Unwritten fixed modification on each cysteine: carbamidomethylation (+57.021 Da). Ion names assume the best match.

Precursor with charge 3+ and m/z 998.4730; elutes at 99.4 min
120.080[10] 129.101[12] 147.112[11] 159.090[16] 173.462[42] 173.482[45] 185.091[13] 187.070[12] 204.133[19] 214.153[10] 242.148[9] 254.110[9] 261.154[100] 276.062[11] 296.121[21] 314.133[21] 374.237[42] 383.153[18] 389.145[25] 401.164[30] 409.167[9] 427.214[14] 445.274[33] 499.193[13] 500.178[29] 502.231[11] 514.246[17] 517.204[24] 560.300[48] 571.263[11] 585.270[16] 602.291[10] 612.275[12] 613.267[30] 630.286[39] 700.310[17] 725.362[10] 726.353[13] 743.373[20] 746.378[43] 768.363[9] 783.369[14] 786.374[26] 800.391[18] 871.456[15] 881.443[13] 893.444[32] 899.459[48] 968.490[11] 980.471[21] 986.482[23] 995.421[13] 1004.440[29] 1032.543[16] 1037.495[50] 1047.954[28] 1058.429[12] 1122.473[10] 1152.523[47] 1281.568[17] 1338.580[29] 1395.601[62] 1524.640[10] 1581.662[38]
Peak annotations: y1 at 147.112; y2 at 204.133; y3 at 261.154; y4 at 374.237; y5 at 445.274; y6 at 560.300; y7 at 746.378; y8 at 893.444; y9 at 980.471; y10 at 1037.495; y11 at 1152.523; y12 at 1281.568; y13 at 1338.580; y14 at 1395.601; y15 at 1524.640; y16 at 1581.662; y20^2 at 1004.440; y21^2 at 1047.954; b2 at 242.148; b4 at 517.204; b5 at 630.286; b6 at 743.373; b7 at 800.391; b8 at 899.459; b9 at 986.482; y1-H2O at 129.101; b4-H2O at 499.193; b4-NH3 at 500.178; b5-H2O at 612.275; b6-H2O at 725.362; b7-NH3 at 783.369; b8-H2O at 881.443; a2 at 214.153; a5 at 602.291; int SP at 185.091; int GE at 187.070; int CD at 276.062; int PSE-H2O at 296.121; int PSE at 314.133; int LCD at 389.145; int SPSE at 401.164; int PSEL at 427.214; int LCDI at 502.231; immonium F at 120.080; immonium W at 159.090
Proposed peptide: QLCDILGVSPSELGEGGEDGSFWDALGGK [good, 90%]
Modified residues: only the fixed ones; Molecular formula: C129H197N33O47S; Mass error: +7.1 ppm; Share of listed intensity explained: 77%; Bonds covered: 23 of 28

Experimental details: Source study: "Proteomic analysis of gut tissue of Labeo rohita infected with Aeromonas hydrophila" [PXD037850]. Taxon: Labeo rohita. Conditions of this sample: material: intestine tissue; treatment: vehicle (PBS injection); time: 48 hours post infection. Protein digestion was performed with trypsin. The spectra come from Orbitrap Fusion, and fragmentation was by HCD.